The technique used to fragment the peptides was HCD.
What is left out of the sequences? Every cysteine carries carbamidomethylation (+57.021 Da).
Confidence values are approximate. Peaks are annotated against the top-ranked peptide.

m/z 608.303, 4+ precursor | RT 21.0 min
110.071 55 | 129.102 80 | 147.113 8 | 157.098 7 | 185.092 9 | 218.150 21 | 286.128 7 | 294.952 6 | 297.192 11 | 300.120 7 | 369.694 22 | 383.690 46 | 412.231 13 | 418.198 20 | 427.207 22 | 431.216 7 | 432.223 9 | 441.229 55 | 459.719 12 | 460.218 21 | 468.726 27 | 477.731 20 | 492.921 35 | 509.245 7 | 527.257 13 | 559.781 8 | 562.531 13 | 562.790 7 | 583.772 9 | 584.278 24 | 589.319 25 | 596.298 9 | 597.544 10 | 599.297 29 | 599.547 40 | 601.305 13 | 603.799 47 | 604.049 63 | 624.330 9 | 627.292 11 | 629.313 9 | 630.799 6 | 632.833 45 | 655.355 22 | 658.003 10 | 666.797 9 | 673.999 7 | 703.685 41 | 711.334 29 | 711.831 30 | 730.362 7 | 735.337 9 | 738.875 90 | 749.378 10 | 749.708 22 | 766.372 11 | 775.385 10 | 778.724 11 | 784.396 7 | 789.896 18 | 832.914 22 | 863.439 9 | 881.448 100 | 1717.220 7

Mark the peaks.
y(1) +K at 147.113, y(2) +A at 218.150, y(4) +GH at 412.231, y(5) +N[Deamidated] at 527.257, y(6) +K at 655.355, y(7) +E at 784.396, y(8) +P at 881.448, y(8)^2+ at 441.229, y(11)^2+ +PAK at 589.319, y(12)^2+ +S at 632.833, y(14)^2+ +PD at 738.875, y(14)^3+ at 492.921, y(16)^2+ +ST at 832.914, y(17)^3+ +H at 601.305, y(19)^3+ +GL at 658.003, y(20)^3+ +H at 703.685, y(21)^3+ +H at 749.378, b(2) +PS at 185.092, b(6) at 629.313, b(7) +H at 766.372, b(7)^2+ at 383.690, b(8)^2+ +S at 427.207, b(9)^2+ +T at 477.731, b(11)^2+ +PD at 583.772, b(12)^2+ +S at 627.292, b(14)^2+ +PA at 711.334, b(15)^2+ +K at 775.385, y(1)-18 at 129.102, y(8)-18 at 863.439, y(8)-18^2+ at 432.223, y(12)-17^2+ at 624.330, y(14)-17^2+ at 730.362, b(8)-18^2+ at 418.198, b(9)-18^2+ at 468.726, a(2) at 157.098, parent-18^4+ at 603.799, parent-17^4+ at 604.049, internal-PAK at 297.192, internal-PDS at 300.120, immonium H at 110.071, b(14)^2+ M+1 at 711.831, y(21)^3+ M+1 at 749.708

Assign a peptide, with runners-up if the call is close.
PSHHGLHSTPDSPAKPEKN[Deamidated]GHAK
P(correct): 99%

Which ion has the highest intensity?
m/z 881.448, ion y(8), the last 8 residues (PEKNGHAK), charge 1+.

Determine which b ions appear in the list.
b2, b6, b7, b8, b9, b11, b12, b14 and b15.